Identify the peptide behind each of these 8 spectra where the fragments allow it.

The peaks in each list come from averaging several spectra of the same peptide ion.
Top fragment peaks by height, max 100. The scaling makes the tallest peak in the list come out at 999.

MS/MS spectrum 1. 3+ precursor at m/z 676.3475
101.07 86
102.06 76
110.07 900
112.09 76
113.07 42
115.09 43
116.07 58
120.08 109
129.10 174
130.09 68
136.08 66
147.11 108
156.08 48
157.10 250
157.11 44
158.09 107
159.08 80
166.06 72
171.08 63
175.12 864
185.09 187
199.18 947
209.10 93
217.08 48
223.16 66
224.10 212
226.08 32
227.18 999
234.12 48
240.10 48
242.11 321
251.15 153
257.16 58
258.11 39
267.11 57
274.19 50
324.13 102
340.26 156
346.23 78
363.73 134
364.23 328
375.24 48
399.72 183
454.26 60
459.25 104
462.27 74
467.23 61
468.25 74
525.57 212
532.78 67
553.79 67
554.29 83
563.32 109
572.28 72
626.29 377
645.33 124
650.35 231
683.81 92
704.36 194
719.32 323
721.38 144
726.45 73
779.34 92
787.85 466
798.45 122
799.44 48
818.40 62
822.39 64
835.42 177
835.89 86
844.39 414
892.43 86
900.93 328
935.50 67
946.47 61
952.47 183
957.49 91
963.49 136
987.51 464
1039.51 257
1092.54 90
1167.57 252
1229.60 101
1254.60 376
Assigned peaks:
* 101.07 = immonium Q
* 102.06 = immonium E
* 110.07 = immonium H
* 112.09 = immonium R-NH3
* 157.11 = y1-H2O
* 158.09 = y1-NH3
* 159.08 = AS internal
* 175.12 = y1
* 199.18 = a2
* 209.10 = HA internal
* 223.16 = LH-CO internal
* 227.18 = b2
* 240.10 = EQ-H2O internal
* 251.15 = LH internal
* 257.16 = y2-NH3
* 258.11 = EQ internal
* 267.11 = HE internal
* 274.19 = y2
* 340.26 = b3
* 364.23 = ILH internal
* 375.24 = y3
* 399.72 = b7++
* 459.25 = b8-H2O++
* 462.27 = y4
* 468.25 = b8++
* 532.78 = b9++
* 563.32 = y5
* 645.33 = b11-NH3++
* 650.35 = y6
* 683.81 = y12++
* 704.36 = y7-NH3
* 719.32 = y13++
* 721.38 = y7
* 779.34 = y14-NH3++
* 787.85 = y14++
* 798.45 = b7
* 799.44 = b7 iso1
* 818.40 = y8-NH3
* 835.42 = y8
* 835.89 = y15-NH3++
* 844.39 = y15++
* 892.43 = y16-NH3++
* 900.93 = y16++
* 935.50 = b8
* 946.47 = y9-NH3
* 957.49 = y17++
* 963.49 = y9
* 1092.54 = y10
* 1229.60 = y11
Candidate sequences:
1. ILILHADHEQNASTSTVR + a sodium ion in place of a proton (+21.982 Da) (site open) (99%)

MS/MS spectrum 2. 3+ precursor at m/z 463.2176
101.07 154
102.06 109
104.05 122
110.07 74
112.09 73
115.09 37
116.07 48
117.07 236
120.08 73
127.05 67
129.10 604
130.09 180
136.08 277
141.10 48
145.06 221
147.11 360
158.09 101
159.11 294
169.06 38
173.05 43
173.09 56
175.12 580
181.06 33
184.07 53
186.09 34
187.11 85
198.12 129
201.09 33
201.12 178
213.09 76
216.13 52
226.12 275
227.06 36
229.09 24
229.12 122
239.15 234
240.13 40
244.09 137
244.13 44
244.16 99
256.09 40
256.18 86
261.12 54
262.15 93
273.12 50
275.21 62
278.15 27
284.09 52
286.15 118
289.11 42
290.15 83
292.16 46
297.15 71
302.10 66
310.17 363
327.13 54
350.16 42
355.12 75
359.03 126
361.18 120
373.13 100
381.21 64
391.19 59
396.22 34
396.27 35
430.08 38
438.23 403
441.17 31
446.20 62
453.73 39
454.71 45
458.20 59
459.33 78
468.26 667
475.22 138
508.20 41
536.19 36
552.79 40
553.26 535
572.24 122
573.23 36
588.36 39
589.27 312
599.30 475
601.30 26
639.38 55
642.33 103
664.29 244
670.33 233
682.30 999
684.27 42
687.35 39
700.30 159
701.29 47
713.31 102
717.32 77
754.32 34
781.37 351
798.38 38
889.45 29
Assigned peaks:
* 104.05 = immonium M
* 112.09 = immonium R-NH3
* 120.08 = b2-NH3++
* 158.09 = y1-NH3
* 175.12 = y1
* 226.12 = b4-NH3++
* 239.15 = b2-NH3
* 256.18 = b2
* 273.12 = y2-NH3
* 290.15 = y2
* 361.18 = y3
* 391.19 = b7-H2O++
* 458.20 = y4-NH3
* 468.26 = b4
* 475.22 = y4
* 572.24 = y5-NH3
* 573.23 = y5-NH3 iso1
* 589.27 = y5
* 599.30 = b5
* 642.33 = a6
* 670.33 = b6
* 700.30 = y6-H2O
* 781.37 = b7-H2O
Candidate sequences:
1. VRPDMAQ[+0.9840]NNADR (95%)
Share of listed intensity explained: 34%
Stretches of unproven order: V1-R2, P3-D4

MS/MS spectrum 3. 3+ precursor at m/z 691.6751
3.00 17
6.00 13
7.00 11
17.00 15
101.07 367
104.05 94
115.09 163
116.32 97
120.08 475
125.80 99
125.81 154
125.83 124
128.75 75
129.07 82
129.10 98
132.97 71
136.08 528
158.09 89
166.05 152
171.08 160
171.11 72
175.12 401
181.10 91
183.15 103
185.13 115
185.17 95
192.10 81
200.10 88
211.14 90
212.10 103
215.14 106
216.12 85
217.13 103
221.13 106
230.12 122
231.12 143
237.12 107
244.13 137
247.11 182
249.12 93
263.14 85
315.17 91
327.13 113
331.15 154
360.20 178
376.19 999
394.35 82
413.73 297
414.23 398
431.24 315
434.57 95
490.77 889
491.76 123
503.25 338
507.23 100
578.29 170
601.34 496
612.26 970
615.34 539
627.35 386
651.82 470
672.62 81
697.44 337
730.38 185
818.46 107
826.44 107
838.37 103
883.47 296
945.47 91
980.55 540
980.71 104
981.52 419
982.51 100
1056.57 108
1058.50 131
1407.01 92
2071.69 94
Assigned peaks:
* 101.07 = a2
* 129.07 = b2
* 158.09 = y1-NH3
* 175.12 = y1
* 200.10 = AGA internal
* 216.12 = y4++
* 360.20 = y3
* 413.73 = y8++
* 431.24 = y4
* 490.77 = y10++
* 601.34 = y6
* 883.47 = y9
Candidate sequences:
1. GAPGADGPAGAPGT[+15.9949]PGPQGIAGQR (90%)
Share of listed intensity explained: 23%
Stretches of unproven order: G1-A2, P3-T14, P17-Q18, G19-I20, G22-Q23

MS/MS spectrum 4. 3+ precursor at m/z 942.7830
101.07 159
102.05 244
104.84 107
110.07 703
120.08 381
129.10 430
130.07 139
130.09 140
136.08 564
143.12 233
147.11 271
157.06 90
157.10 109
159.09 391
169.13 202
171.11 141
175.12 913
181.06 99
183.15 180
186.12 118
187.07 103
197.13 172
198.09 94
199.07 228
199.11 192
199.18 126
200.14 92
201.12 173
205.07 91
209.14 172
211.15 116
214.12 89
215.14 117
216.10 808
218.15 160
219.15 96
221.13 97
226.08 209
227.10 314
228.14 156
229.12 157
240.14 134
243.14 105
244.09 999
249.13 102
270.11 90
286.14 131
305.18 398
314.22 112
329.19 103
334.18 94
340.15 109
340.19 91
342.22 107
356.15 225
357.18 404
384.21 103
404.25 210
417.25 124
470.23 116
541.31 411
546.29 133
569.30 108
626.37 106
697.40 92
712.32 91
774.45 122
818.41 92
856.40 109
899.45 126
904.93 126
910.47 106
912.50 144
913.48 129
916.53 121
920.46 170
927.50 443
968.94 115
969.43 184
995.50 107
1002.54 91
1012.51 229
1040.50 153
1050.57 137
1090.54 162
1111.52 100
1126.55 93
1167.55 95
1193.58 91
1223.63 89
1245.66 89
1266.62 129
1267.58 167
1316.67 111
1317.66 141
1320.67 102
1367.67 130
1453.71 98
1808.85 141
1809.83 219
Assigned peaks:
* 101.07 = immonium Q
* 102.05 = immonium E
* 110.07 = immonium H
* 120.08 = immonium F
* 129.10 = y1-H2O
* 130.09 = y1-NH3
* 136.08 = immonium Y
* 147.11 = y1
* 159.09 = immonium W
* 200.14 = y2-H2O
* 201.12 = y2-NH3
* 216.10 = a2
* 218.15 = y2
* 226.08 = b2-H2O
* 244.09 = b2
* 305.18 = y3
* 329.19 = a3
* 334.18 = YGI internal
* 340.15 = b3-NH3
* 340.19 = LPE internal
* 357.18 = b3
* 384.21 = FVH internal
* 404.25 = y4
* 541.31 = y5
* 904.93 = y16++
* 1002.54 = y9
Candidate sequences:
1. NELSQYGILPEEWGGESQFVHVSAK, carrying a sodium ion in place of a proton (+21.982 Da) at an undetermined site (90%)

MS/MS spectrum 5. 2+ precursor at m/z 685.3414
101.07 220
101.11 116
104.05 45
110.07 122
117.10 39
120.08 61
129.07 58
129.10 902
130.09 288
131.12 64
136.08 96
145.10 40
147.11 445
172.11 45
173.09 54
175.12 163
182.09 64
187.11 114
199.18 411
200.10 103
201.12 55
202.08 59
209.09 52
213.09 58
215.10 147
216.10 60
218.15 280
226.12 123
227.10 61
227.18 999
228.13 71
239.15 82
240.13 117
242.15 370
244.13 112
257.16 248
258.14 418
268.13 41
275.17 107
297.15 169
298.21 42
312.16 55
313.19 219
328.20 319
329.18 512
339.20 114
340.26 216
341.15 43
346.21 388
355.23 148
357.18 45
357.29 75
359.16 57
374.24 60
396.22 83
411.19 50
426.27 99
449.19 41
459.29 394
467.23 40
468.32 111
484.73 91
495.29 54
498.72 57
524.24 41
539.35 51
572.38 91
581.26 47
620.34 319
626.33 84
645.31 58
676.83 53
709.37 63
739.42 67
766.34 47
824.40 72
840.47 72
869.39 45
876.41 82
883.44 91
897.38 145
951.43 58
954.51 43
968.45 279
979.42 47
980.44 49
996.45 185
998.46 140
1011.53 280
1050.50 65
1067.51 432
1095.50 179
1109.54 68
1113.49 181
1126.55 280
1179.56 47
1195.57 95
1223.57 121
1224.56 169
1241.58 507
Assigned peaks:
* 101.07 = immonium Q
* 101.11 = a1
* 104.05 = immonium M
* 129.10 = y1-H2O
* 130.09 = y1-NH3
* 147.11 = y1
* 226.12 = b2-H2O
* 227.10 = b2-NH3
* 244.13 = b2
* 257.16 = y2-H2O
* 258.14 = y2-NH3
* 275.17 = y2
* 329.18 = NTI internal
* 374.24 = y3
* 449.19 = b8++
* 498.72 = b9++
* 676.83 = prec-NH3++
* 766.34 = b7
* 869.39 = a8
* 897.38 = b8
* 968.45 = a9
* 979.42 = b9-NH3
* 980.44 = b9-NH3 iso1
* 996.45 = b9
* 1067.51 = a10
* 1095.50 = b10
* 1126.55 = y10
* 1195.57 = a11
* 1223.57 = b11
* 1224.56 = y11-NH3
* 1241.58 = y11
Candidate sequences:
1. KDDGNTIMVVQK plus a sodium ion in place of a proton (+21.982 Da), site not determined (99%)

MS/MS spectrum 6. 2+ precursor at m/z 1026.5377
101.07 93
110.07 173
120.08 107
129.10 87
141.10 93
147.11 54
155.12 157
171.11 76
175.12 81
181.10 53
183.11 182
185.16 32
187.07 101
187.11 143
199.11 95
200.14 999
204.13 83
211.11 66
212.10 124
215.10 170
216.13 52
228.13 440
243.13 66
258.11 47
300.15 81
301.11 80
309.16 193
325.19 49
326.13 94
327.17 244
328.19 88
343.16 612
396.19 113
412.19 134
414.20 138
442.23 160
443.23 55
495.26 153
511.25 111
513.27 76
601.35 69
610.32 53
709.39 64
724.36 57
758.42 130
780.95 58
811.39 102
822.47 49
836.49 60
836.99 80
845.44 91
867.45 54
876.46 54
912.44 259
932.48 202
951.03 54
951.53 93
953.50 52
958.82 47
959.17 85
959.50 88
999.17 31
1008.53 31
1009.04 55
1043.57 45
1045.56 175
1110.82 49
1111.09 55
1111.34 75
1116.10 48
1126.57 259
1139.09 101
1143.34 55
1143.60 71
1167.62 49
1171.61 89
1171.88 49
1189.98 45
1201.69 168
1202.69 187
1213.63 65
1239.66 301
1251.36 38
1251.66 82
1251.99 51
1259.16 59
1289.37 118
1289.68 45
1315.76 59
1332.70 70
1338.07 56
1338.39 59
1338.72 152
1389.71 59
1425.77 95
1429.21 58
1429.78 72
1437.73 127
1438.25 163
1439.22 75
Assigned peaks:
* 101.07 = immonium Q
* 187.07 = b2
* 300.15 = b3
* 1008.53 = b10-H2O
Candidate sequences:
1. DAIPTQSVLTITSNVVYGK[+45.9877] (60%)
2. RESANRDTAPRPLGLQDR (15%)
3. something unlisted (25%)
More than one sequence is compatible with the scan.

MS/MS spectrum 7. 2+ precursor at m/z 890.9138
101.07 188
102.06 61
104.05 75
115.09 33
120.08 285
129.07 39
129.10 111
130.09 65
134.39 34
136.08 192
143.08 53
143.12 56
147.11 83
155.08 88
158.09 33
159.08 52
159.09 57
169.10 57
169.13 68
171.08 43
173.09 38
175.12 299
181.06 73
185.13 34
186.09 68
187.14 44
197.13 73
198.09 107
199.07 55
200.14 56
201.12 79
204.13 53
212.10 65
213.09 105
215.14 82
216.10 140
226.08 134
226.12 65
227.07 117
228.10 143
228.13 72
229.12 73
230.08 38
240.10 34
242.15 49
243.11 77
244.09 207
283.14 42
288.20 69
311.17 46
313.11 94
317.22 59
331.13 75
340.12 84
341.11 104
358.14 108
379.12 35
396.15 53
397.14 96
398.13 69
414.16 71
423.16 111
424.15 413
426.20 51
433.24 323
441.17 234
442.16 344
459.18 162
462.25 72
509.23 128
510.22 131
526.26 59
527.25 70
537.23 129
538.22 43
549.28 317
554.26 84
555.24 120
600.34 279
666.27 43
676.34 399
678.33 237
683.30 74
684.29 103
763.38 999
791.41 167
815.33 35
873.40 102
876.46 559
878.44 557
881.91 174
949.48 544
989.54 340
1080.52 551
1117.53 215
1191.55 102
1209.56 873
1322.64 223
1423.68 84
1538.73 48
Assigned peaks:
* 101.07 = a1
* 102.06 = immonium E
* 104.05 = immonium M
* 158.09 = y1-NH3
* 159.08 = AS internal
* 175.12 = y1
* 187.14 = TI-CO internal
* 197.13 = TI-H2O internal
* 201.12 = SL internal
* 215.14 = TI internal
* 216.10 = a2
* 226.08 = b2-H2O
* 227.07 = b2-NH3
* 230.08 = DN internal
* 244.09 = b2
* 288.20 = y2
* 313.11 = DNT-H2O internal
* 331.13 = DNT internal
* 340.12 = b3-H2O
* 341.11 = b3-NH3
* 358.14 = b3
* 441.17 = b4-H2O
* 442.16 = b4-NH3
* 459.18 = b4
* 462.25 = y3
* 549.28 = y4
* 554.26 = b5-H2O
* 555.24 = b5-NH3
* 678.33 = y5
* 683.30 = b6-H2O
* 684.29 = b6-NH3
* 791.41 = y6
* 815.33 = b7-NH3
* 878.44 = y7
* 881.91 = prec-H2O++
* 949.48 = y8
* 1080.52 = y9
* 1191.55 = y10-H2O
* 1209.56 = y10
* 1322.64 = y11
* 1423.68 = y12
Candidate sequences:
1. QDNTIEMASLESC[+71.0371]IR (99%)
Share of listed intensity explained: 50%
Stretches of unproven order: Q1-D2

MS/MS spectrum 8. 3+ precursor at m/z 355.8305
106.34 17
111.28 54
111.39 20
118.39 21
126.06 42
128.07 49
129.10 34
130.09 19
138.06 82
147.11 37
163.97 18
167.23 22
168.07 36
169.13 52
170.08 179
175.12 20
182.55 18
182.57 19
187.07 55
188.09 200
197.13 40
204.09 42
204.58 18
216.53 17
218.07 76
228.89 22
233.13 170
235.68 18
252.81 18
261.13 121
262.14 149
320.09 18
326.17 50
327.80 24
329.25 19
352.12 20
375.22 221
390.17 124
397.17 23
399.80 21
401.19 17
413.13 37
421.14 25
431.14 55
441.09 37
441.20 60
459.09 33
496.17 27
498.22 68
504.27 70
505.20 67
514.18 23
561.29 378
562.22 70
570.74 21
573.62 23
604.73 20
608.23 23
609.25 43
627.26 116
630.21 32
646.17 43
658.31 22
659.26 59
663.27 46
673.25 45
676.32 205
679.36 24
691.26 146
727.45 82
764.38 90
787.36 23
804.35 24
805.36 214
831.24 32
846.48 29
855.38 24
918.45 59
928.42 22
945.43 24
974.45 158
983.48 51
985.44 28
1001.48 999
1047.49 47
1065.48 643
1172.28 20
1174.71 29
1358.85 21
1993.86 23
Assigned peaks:
* 129.10 = y1-H2O
* 130.09 = y1-NH3
* 147.11 = y1
* 197.13 = b2-CH4SO
* 233.13 = a2
* 261.13 = b2
* 262.14 = y2
* 326.17 = b3-CH4SO
* 375.22 = y3
* 390.17 = b3
* 431.14 = EDGE internal
* 441.20 = b4-CH4SO
* 498.22 = b5-CH4SO
* 504.27 = y4
* 505.20 = b4
* 561.29 = y5
* 562.22 = b5
* 627.26 = b6-CH4SO
* 658.31 = y6-H2O
* 663.27 = a6
* 673.25 = b6-H2O
* 676.32 = y6
* 691.26 = b6
* 787.36 = y7-H2O
* 804.35 = b7
* 805.36 = y7
* 855.38 = b8-CH4SO
* 918.45 = y8
* 1065.48 = prec
Candidate sequences:
1. M[+15.9949]IEDGELDK (99%)
Share of listed intensity explained: 49%
Stretches of unproven order: none

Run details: The sample was taken from Escherichia coli. Dissociation method: HCD.